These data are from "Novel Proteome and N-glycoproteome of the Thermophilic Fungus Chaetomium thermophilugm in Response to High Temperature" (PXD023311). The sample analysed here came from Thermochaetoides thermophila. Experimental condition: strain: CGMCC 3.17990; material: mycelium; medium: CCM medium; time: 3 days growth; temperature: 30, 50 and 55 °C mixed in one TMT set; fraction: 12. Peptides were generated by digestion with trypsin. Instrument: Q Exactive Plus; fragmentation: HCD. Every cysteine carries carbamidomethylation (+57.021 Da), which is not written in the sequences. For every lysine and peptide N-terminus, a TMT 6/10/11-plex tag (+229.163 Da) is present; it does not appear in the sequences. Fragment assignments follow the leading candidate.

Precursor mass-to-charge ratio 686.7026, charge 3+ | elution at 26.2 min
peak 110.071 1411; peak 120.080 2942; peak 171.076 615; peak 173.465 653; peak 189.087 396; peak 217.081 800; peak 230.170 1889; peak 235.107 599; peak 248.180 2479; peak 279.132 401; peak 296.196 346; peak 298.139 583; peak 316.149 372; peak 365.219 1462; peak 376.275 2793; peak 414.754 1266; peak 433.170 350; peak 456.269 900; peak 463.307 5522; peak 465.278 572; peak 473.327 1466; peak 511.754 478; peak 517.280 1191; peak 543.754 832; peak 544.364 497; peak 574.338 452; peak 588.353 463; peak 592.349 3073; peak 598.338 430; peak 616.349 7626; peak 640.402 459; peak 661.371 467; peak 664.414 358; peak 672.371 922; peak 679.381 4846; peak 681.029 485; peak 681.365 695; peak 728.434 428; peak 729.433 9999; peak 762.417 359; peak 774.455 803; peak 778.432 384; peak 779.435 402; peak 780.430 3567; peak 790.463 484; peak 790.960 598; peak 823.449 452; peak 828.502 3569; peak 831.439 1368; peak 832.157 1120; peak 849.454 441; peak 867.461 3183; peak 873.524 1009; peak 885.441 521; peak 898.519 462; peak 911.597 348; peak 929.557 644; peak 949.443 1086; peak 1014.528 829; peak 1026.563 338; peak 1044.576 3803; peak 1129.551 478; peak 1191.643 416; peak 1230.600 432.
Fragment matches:
- 376.275: y1
- 463.307: y2
- 592.349: y3
- 679.381: y4
- 780.430: y5
- 867.461: y6
- 1014.528: y7
- 1129.551: y8
- 1230.600: y9
- 517.280: b3
- 616.349: b4
- 729.433: b5
- 828.502: b6
- 929.557: b7
- 1044.576: b8
- 1191.643: b9
- 574.338: y3-H2O
- 661.371: y4-H2O
- 762.417: y5-H2O
- 849.454: y6-H2O
- 598.338: b4-H2O
- 1026.563: b8-H2O
- 588.353: a4
- 681.029: prec-NH3^3
- 171.076: internal-ST-H2O
- 189.087: internal-ST
- 217.081: internal-TD
- 235.107: internal-FS
- 298.139: internal-VTD-H2O
- 316.149: internal-VTD
- 120.080: Imm-F
- 230.170: tag ion
- 681.365: prec-NH3^3 M+1
Peptide matches: {"DATVIVTDFSTSESK": 0.99}
Modifications: only the fixed ones
Molecular formula: C84[13C]8H150N18[15N]2O32
Mass error: -3.6 ppm
Cleavages seen: 12 of 14
Protein: Xaa-Pro aminopeptidase (CTHT_0040650, G0SA15)
Residues: 183-197
Residues the ladder does not order: D1-T3